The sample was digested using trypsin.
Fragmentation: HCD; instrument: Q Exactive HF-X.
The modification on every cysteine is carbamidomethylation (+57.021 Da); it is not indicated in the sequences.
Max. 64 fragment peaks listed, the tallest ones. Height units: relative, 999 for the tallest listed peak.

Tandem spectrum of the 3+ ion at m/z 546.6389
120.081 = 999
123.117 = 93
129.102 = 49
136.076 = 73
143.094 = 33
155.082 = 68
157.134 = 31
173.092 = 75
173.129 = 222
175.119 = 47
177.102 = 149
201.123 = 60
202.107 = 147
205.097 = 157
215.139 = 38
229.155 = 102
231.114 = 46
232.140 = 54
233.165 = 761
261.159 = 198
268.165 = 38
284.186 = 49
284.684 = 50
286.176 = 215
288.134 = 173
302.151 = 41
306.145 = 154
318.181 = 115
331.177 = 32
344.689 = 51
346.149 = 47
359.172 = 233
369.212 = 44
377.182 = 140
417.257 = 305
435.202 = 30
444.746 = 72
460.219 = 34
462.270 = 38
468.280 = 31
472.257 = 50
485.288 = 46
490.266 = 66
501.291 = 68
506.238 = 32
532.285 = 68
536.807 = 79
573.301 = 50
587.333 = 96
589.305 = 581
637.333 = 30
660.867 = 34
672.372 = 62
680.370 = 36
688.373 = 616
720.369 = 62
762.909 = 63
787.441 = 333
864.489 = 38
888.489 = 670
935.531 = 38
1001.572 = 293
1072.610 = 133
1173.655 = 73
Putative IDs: {"IFGFTALTVVGDGKGR": "99%"}
Monoisotopic mass: 1636.8937 Da | Mass error: +0.7 ppm | Bond coverage: 14 of 15 | Neutral mass: 1636.895 Da
Matched peaks:
- imm F, 120.081
- internal TA-H2O, 155.082
- internal TA, 173.092
- internal TV-CO, 173.129
- y(1), 175.119
- internal FG-CO, 177.102
- internal TV, 201.123
- internal FG, 205.097
- internal LT, 215.139
- y(2), 232.140
- a(2), 233.165
- b(2), 261.159
- internal TAL-H2O, 268.165
- internal TAL, 286.176
- internal GFT-H2O, 288.134
- internal GFT, 306.145
- b(3), 318.181
- y(7)^2, 344.689
- internal GFTA, 377.182
- y(4), 417.257
- y(9)^2, 444.746
- y(10)^2, 501.291
- y(5), 532.285
- y(11)^2, 536.807
- y(12)^2, 587.333
- y(6), 589.305
- b(6), 637.333
- y(13)^2, 660.867
- y(14)-H2O^2, 680.370
- y(7), 688.373
- y(15)^2, 762.909
- y(8), 787.441
- y(9), 888.489
- y(10), 1001.572
- y(11), 1072.610
- y(12), 1173.655